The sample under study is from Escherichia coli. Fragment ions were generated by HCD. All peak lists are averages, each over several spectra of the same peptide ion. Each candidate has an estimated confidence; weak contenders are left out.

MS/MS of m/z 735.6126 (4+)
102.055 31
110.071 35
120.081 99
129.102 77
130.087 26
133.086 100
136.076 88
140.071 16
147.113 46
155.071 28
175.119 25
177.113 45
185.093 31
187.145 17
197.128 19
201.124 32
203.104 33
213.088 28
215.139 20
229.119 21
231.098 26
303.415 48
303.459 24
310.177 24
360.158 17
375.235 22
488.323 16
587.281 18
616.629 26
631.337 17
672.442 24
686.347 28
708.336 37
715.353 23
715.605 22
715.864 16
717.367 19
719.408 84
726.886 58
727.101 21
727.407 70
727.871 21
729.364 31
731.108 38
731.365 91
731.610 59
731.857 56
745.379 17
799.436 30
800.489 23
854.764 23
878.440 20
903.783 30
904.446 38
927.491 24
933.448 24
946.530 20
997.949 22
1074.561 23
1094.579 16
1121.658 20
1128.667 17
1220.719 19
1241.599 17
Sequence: ETFAEKLKEVM(ox)EYHNFQLVNYYK
Estimated confidence: 90%
Close rivals: none found
PTMs: oxidation on M11
Molecular formula: C136H199N31O40S
Monoisotopic mass: 2938.4211 Da
Bond coverage: 10 of 22
From protein: Adenylosuccinate synthetase (purA, P0A7D4)
Position in protein: 156-178
Taxon: Escherichia coli
Annotated peaks:
| m/z | ion |
|---|---|
| 102.055 | a_1 |
| 110.071 | Imm-H |
| 120.081 | Imm-F |
| 129.102 | y_1-H2O |
| 130.087 | y_1-NH3 |
| 136.076 | Imm-Y |
| 147.113 | y_1 |
| 203.104 | a_2 |
| 213.088 | b_2-H2O |
| 231.098 | b_2 |
| 310.177 | y_2 |
| 360.158 | b_3-H2O |
| 587.281 | y_4 |
| 686.347 | y_5 |
| 731.108 | parent-H2O^4 |
| 731.365 | parent-NH3^4 |
| 731.610 | parent-NH3^4 M+1 |
| 731.857 | parent-NH3^4 M+2 |
| 745.379 | y_17^3 |
| 799.436 | y_6 |
| 854.764 | y_20^3 |
| 903.783 | y_21^3 |
| 927.491 | y_7 |
| 933.448 | b_15^2 |
| 1074.561 | y_8 |